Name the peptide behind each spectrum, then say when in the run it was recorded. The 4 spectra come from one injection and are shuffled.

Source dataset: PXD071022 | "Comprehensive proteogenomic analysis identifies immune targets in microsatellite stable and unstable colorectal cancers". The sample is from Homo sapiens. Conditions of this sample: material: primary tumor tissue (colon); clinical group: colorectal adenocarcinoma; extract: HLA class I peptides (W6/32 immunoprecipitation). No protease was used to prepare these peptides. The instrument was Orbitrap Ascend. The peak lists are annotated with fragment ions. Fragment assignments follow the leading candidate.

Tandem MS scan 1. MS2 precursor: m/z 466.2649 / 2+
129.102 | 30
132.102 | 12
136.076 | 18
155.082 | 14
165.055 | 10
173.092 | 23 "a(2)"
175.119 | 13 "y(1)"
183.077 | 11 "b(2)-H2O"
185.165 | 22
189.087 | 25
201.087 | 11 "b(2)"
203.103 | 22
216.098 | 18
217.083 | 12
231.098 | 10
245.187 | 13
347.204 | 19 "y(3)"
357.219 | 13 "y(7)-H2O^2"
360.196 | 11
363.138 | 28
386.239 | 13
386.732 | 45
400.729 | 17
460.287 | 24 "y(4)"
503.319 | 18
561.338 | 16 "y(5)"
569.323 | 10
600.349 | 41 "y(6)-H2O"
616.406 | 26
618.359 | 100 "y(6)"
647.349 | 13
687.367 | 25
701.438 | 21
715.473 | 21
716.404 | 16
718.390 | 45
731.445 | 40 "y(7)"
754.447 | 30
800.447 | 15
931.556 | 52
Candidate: EAIGTLTAR - almost certain, 99%
Recorded at 42.9 min

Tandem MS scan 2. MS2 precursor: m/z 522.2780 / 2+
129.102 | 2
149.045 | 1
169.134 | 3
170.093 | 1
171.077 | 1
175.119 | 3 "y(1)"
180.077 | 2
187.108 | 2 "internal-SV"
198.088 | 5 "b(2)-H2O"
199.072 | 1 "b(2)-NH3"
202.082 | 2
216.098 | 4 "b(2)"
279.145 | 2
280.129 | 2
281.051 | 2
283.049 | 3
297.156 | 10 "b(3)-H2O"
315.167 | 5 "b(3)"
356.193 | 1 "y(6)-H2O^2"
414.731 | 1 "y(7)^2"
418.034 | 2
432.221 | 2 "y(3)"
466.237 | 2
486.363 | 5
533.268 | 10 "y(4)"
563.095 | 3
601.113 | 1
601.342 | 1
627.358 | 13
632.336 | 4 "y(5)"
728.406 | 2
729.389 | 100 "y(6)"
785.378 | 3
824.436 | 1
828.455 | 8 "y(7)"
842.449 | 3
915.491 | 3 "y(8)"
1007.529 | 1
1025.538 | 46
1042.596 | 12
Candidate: QSVPVTQER - almost certain, 99%
Recorded at 23.2 min

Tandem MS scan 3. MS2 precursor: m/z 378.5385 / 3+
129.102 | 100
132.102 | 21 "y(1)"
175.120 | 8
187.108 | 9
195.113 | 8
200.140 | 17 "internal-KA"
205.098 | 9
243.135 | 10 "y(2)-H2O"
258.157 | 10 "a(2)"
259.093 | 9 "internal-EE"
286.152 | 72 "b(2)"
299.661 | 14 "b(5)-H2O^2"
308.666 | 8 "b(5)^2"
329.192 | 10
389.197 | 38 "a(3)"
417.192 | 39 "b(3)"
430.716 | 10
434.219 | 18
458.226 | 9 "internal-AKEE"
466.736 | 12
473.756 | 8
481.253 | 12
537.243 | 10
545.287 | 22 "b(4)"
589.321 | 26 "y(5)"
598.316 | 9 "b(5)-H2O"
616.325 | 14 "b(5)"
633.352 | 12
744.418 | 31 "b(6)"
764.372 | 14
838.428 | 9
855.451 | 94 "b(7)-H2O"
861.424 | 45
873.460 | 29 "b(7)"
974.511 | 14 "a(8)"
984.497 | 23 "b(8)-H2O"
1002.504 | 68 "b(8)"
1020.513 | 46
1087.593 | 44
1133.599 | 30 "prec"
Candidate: REMKAKEEL - almost certain, 99%
Recorded at 19.8 min

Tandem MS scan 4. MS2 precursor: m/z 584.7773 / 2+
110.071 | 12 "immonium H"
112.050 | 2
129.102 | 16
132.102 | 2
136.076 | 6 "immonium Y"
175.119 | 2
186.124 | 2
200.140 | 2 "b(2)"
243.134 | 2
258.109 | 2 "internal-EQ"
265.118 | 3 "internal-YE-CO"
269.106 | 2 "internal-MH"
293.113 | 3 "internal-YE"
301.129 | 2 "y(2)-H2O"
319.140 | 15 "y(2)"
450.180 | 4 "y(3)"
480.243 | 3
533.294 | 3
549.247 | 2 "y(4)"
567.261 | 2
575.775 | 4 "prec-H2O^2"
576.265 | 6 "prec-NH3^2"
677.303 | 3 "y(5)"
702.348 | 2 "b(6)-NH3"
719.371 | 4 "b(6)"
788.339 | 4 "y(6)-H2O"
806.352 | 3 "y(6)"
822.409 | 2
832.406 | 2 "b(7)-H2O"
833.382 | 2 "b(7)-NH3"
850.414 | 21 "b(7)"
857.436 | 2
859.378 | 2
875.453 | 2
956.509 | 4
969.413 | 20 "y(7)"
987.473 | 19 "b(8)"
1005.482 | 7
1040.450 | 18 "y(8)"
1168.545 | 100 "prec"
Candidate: KAYEQVMHY - almost certain, 99%
Recorded at 45.2 min